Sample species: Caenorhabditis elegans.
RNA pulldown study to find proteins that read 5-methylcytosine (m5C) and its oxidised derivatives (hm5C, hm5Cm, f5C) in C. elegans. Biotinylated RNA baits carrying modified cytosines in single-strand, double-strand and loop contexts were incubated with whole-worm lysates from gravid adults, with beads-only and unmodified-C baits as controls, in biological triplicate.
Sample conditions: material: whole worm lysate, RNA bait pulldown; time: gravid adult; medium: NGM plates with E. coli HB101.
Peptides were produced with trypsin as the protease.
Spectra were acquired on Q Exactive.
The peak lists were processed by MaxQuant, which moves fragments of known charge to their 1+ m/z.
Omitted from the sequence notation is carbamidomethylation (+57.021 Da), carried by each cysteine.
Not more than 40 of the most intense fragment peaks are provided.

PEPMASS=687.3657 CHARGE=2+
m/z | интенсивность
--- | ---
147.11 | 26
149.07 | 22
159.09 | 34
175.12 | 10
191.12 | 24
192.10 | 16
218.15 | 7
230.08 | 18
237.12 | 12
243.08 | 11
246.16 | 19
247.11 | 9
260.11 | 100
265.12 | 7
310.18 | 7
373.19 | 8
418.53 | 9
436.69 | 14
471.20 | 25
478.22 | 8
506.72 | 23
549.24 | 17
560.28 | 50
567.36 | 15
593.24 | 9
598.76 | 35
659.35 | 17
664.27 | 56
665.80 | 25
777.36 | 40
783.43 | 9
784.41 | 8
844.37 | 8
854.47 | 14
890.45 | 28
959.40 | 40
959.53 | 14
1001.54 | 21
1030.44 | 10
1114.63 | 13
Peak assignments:
m/z 147.11: y1
m/z 218.15: y2
m/z 567.36: y5
m/z 783.43: y7
m/z 854.47: y8
m/z 1001.54: y9
m/z 1114.63: y10
m/z 260.11: b2
m/z 373.19: b3
m/z 243.08: b2-17
Sequence: MQIFATN(deam)HVIAK [0.98]
Modifications: deamidation on N7
Calculated monoisotopic mass: 1372.7173 Da
Precursor error: -0.3 ppm
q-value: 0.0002
Source protein: Large ribosomal subunit protein eL20 (rpl-18A, O44480)
Residues: 33-44
Species: Caenorhabditis elegans
Residues the ladder does not order: M1-Q2, T6-N7, H8-I10